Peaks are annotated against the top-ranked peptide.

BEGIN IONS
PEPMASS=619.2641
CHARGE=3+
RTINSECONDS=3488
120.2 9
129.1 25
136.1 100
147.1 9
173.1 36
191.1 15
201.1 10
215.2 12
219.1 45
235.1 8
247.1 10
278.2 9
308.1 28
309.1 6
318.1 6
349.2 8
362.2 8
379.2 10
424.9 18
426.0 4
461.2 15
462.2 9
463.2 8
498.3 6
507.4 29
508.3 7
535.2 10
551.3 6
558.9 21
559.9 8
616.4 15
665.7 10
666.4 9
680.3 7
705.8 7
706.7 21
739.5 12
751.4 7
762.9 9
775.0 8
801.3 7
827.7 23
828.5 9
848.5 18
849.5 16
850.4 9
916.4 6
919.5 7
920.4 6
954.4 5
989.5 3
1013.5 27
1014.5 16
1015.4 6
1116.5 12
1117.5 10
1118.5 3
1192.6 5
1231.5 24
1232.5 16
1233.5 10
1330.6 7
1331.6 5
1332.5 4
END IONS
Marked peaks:
mz,ion
147.1,y1
278.2,y2
349.2,y3
535.2,y4
801.3,y6
916.4,y7
1013.5,y8
507.4,y8(2+)
1116.5,y9
558.9,y9(2+)
1231.5,y10
616.4,y10(2+)
1330.6,y11
665.7,y11(2+)
739.5,y12(2+)
775.0,y13(2+)
308.1,b3
379.2,b4
129.1,y1-H2O
120.2,imm. F
136.1,imm. Y
1014.5,y8 iso1
1117.5,y9 iso1
1232.5,y10 iso1
1331.6,y11 iso1
Peptide candidates:
- SGYAFVDCPDEHWAMK 99%
Intensity explained: 51%; Cleavages seen: 12 of 15; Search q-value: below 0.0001; Source protein: Insulin-like growth factor 2 mRNA-binding protein 1 (Igf2bp1, O88477); Location: 37-52; Species: Mus musculus; Neutral mass: 1854.770 Da; Residues the ladder does not order: S1-Y3, E11-H12

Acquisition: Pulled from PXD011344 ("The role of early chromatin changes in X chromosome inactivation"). The sample was obtained from Mus musculus. Digest: trypsin. The mass spectrometer used was Orbitrap Fusion, with HCD as the fragmentation method. MS2 resolution: low (0.5 m/z tolerance).